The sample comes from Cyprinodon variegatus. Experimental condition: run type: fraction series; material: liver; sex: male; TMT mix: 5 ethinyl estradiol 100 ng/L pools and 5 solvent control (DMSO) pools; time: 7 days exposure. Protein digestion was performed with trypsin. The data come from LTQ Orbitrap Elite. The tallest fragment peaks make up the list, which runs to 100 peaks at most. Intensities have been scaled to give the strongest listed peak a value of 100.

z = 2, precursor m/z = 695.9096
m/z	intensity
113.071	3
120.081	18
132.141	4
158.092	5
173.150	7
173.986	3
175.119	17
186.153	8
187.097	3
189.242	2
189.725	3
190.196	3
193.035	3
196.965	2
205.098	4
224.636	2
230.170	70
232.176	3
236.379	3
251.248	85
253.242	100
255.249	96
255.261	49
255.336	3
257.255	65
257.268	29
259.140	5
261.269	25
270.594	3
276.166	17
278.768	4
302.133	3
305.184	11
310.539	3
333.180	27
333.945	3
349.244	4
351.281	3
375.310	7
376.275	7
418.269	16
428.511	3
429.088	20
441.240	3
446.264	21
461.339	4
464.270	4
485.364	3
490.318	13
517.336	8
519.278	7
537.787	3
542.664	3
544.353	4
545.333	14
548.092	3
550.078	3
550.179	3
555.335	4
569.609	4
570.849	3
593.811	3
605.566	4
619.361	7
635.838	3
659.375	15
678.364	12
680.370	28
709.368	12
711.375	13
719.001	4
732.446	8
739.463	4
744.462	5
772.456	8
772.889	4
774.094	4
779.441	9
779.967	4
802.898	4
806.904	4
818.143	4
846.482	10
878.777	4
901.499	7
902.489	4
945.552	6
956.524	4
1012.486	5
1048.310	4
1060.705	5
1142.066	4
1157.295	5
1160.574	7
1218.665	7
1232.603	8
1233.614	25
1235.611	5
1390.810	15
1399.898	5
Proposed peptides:
1. [TMT6plex]-CIVNLEGGK[TMT6plex] (very strong, 99%)
Modifications: a TMT 6/10/11-plex tag on the N-terminus and a TMT 6/10/11-plex tag on K9
Precursor mass error: -0.7 ppm
Explained intensity: 23%
Bonds covered: 7 of 8
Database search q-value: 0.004
From protein: Fatty acid-binding protein, liver-type (A0A3Q2GN34)
Organism: Cyprinodon variegatus
Precursor neutral mass: 1389.805 Da
Fragment annotation: y1 +K[TMT6plex] 376.275 | y3 +GG 490.318 | y4 +E 619.361 | y5 +L 732.446 | y6 +N 846.482 | y7 +V 945.552 | b1 +[TMT6plex]-C 333.180 | b2 +I 446.264 | b3 +V 545.333 | b4 +N 659.375 | b5 +L 772.456 | b6 +E 901.499 | a1 305.184 | a2 418.269 | a3 517.336 | a5 744.462 | precursor 1390.810 | cleaved tag 230.170